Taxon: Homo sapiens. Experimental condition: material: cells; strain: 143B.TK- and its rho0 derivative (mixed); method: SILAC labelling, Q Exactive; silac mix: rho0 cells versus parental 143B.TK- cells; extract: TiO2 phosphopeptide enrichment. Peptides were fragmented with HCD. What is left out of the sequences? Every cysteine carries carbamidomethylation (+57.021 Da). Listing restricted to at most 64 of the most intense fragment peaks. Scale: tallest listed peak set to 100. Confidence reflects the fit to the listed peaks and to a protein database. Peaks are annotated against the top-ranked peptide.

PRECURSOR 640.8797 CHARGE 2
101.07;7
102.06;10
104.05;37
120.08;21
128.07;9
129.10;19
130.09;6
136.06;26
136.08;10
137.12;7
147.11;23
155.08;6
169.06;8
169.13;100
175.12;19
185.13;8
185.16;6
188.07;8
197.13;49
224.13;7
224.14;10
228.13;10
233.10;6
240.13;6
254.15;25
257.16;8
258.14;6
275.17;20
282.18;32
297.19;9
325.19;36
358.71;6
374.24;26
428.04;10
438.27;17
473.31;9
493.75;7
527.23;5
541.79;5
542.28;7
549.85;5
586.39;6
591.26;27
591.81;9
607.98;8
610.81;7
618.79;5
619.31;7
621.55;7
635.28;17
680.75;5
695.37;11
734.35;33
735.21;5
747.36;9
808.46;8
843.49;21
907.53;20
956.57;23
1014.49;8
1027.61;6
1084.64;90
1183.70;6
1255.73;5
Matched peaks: 147.11 = y1 +K | 275.17 = y2 +Q | 374.24 = y3 +V | 473.31 = y4 +V | 586.39 = y5 +L | 843.49 = y7 +QE | 956.57 = y8 +L | 1027.61 = y9 +A | 1084.64 = y10 +G | 1183.70 = y11 +V | 197.13 = b2 +PV | 254.15 = b3 +G | 325.19 = b4 +A | 438.27 = b5 +L | 695.37 = b7 +QE | 808.46 = b8 +L | 907.53 = b9 +V | 129.10 = y1-H2O | 130.09 = y1-NH3 | 257.16 = y2-H2O | 258.14 = y2-NH3 | 169.13 = a2 | 297.19 = a4 | 185.13 = internal-AL | 228.13 = internal-VQ | 101.07 = immonium Q | 102.06 = immonium E
ID: PVGALQELVVQK
Chance of being right: 0.99
Chemical formula: C58H101N15O17 | Calculated mass: 1279.7500 Da | Precursor error: -4.0 ppm | Explained intensity: 58% | Bonds covered: 10 of 11 | Source protein: RISC-loading complex subunit TARBP2 (TARBP2, Q15633) | Protein positions: 160-171 | Protein's organism: Homo sapiens